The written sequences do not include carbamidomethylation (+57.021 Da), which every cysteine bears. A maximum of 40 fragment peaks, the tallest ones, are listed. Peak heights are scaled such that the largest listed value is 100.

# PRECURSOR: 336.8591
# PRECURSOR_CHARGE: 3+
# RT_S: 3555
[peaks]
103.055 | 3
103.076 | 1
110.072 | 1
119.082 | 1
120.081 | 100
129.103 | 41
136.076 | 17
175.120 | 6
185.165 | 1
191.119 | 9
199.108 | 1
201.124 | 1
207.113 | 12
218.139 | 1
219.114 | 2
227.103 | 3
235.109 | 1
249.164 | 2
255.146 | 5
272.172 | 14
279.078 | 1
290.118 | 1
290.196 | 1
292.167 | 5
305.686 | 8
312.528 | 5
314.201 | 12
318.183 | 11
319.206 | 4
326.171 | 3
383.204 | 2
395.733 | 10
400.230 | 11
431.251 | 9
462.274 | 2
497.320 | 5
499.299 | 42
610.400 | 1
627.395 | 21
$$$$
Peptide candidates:
  FAYKVQPR, probability 0.99
Modifications: none
Precursor mass error: +0.2 ppm
Measured neutral mass: 1007.555 Da
Order not fixed by the main ion series: none
Peak annotations: 120.081 = immonium F; 499.299 = y4+; 627.395 = y5+; 136.076 = immonium Y; 272.172 = y2+; 207.113 = int(AY-CO); 314.201 = y5++; 400.230 = y3+; 395.733 = y6++; 191.119 = a2+; 431.251 = y7++; 305.686 = y5-NH3++; 175.120 = y1+; 292.167 = int(YK); 255.146 = y2-NH3+; 462.274 = int(AYKV); 219.114 = b2+; 383.204 = y3-NH3+; 235.109 = int(AY)

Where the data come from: The sample derives from Homo sapiens. Proteins were subjected to digestion with trypsin. Fragmented by HCD.